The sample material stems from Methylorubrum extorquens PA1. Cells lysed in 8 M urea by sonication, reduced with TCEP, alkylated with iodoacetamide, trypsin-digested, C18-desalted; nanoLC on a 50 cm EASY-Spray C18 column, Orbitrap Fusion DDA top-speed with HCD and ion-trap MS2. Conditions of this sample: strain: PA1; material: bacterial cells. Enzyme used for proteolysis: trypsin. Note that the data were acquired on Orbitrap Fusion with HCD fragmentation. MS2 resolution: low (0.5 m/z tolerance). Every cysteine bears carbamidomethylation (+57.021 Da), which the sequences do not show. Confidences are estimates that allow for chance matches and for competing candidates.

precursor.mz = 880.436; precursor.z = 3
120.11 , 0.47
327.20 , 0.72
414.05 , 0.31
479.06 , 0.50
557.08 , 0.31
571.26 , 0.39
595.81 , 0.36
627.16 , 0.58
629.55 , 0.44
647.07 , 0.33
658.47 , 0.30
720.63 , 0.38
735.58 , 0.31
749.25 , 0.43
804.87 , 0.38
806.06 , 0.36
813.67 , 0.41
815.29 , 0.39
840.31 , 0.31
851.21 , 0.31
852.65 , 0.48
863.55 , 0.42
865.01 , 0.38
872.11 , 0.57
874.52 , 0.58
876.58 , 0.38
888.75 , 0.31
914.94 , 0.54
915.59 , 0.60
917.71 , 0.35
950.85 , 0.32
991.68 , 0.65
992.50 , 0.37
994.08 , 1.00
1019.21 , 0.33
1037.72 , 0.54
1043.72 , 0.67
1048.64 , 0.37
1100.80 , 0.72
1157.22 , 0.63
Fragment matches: 120.11: immonium F, 658.47: b6, 735.58: y14++, 813.67: y16++, 852.65: y8, 874.52: precursor-H2O+++, 950.85: b18++, 991.68: y19++, 1037.72: y10, 1048.64: y20++
Putative peptide: ADDKNNPMQGVFGDIGQLEHALAAK
Conf.: 90%
Other possibilities: -
Modifications: none
Monoisotopic mass: 2638.2809 Da
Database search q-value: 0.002
Protein's organism: Methylorubrum extorquens
Observed mass: 2638.286 Da
Residues the ladder does not order: A1-N5, P7-Q9, G10-V11, F12-I15, G16-Q17, E19-K25